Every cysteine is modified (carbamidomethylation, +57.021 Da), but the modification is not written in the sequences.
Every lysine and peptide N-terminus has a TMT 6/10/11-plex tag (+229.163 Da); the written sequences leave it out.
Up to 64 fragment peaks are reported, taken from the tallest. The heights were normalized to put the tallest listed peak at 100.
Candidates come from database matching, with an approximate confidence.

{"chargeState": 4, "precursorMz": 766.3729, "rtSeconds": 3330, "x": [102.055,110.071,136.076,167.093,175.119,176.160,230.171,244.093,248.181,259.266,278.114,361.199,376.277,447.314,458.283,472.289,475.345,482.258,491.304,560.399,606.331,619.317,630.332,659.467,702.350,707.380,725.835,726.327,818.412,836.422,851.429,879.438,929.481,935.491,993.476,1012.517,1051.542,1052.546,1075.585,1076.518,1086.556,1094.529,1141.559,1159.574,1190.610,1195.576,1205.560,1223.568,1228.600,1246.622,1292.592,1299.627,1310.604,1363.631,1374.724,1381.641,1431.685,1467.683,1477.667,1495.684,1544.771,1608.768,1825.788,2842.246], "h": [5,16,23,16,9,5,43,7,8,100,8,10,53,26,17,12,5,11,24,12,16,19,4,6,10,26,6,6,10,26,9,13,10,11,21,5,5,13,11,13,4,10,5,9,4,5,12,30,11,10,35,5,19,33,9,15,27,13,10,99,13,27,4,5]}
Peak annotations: y1 +K (376.277), y2 +D (491.304), y3 +D (606.331), y4 +T (707.380), y5 +E (836.422), y6 +V (935.491), b2 +HD (482.258), b3 +H (619.317), b5 +M[+15.9949]I (879.438), b6 +N (993.476), b7 +T (1094.529), b8 +E (1223.568), b9 +S (1310.604), b10 +A (1381.641), b11 +N (1495.684), b12 +I (1608.768), y5-H2O (818.412), b4-CH4SO (702.350), b6-CH4SO (929.481), b7-H2O (1076.518), b8-CH4SO (1159.574), b8-H2O (1205.560), b9-H2O (1292.592), b10-H2O (1363.631), b11-CH4SO (1431.685), b11-H2O (1477.667), b12-CH4SO (1544.771), a8 (1195.576), a11 (1467.683), NE internal (244.093), YN internal (278.114), immonium E (102.055), immonium H (110.071), immonium Y (136.076), tag ion (230.171)
Match: HDHM[+15.9949]INTESANIIYNEVETDDK
Probability correct: 0.99
Lower-ranked matches: -
Theoretical neutral mass: 3061.4704 Da | Species: Bacillus subtilis | Measured neutral mass: 3061.462 Da | Residues whose order the peaks leave open: H1-D2, M4-I5, I13-E16

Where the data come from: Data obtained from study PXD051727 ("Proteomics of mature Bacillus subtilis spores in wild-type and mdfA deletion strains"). The sample under study is from Bacillus subtilis PY79. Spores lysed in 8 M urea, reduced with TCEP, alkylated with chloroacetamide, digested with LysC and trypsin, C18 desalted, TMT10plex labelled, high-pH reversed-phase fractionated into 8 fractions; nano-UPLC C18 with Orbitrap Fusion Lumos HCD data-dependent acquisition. The sample: strain: PY79; material: mature spores; extract: high pH reversed-phase peptide fraction; fraction: 1. The protein sample was treated with trypsin for digestion.